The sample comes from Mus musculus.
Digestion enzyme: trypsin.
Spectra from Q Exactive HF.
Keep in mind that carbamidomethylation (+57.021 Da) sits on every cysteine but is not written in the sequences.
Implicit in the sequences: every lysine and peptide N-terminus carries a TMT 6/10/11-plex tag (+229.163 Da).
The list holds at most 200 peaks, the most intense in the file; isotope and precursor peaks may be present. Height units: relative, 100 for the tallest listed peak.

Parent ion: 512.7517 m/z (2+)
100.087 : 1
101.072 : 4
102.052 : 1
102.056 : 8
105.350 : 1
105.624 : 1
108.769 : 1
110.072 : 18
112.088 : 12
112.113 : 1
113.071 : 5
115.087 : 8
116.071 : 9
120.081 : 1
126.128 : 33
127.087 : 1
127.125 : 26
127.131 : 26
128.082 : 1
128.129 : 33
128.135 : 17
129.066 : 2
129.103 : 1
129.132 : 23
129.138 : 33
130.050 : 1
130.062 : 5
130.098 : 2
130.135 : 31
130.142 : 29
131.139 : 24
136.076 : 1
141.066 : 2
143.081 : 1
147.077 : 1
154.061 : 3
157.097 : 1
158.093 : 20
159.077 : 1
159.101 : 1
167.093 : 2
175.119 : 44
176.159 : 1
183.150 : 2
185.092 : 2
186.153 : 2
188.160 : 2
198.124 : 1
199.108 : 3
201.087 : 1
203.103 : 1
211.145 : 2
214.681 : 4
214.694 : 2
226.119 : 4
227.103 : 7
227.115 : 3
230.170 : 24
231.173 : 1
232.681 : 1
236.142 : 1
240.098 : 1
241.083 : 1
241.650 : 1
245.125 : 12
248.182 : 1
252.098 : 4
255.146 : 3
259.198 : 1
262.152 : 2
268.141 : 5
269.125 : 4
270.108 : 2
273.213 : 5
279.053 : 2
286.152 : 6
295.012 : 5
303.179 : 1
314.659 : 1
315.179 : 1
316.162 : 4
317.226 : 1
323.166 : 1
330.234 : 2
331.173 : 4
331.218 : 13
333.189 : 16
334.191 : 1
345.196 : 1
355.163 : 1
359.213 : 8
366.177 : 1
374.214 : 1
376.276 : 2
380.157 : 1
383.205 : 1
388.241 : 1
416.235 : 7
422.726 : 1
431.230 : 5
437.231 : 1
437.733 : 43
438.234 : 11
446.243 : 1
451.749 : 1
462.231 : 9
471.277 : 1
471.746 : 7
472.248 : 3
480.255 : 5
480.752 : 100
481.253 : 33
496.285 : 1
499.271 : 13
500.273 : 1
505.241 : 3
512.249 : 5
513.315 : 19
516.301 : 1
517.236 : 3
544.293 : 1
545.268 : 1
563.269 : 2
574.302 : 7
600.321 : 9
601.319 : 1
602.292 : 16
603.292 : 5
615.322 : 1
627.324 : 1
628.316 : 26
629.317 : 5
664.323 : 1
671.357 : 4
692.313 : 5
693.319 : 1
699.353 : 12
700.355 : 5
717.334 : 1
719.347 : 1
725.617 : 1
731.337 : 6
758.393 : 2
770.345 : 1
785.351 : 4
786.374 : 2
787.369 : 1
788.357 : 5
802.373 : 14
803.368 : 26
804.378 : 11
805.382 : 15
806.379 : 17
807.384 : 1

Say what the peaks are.
175.119  y1+ +R
262.152  y2+ +S
333.189  y3+ +A
462.231  y4+ +E
359.213  b1+ +E
416.235  b2+ +G
563.269  b3+ +M(ox)
692.313  b4+ +E
158.093  y1-NH3+
245.125  y2-NH3+
315.179  y3-H2O+
316.162  y3-NH3+
545.268  y5-CH4SO+
602.292  y6-CH4SO+
499.271  b3-CH4SO+
628.316  b4-CH4SO+
699.353  b5-CH4SO+
331.218  a1+
388.241  a2+
664.323  a4+
480.752  p-CH4SO++
102.056  imm E
112.088  imm R-NH3
230.170  whole tag
126.128  reporter ion
127.125  reporter ion
127.131  reporter ion
128.129  reporter ion
128.135  reporter ion
129.132  reporter ion
129.138  reporter ion
130.135  reporter ion
130.142  reporter ion
131.139  reporter ion
231.173  whole tag isotope
334.191  y3+ isotope
481.253  p-CH4SO++ isotope
500.273  b3-CH4SO+ isotope
603.292  y6-CH4SO+ isotope
629.317  b4-CH4SO+ isotope
693.319  b4+ isotope
700.355  b5-CH4SO+ isotope

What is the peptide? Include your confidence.
1. EGM(ox)EASR: high

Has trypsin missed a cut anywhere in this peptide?
Zero missed sites.

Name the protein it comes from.
DDB1- and CUL4-associated factor 11 (Dcaf11, Q91VU6), residues 391 to 397.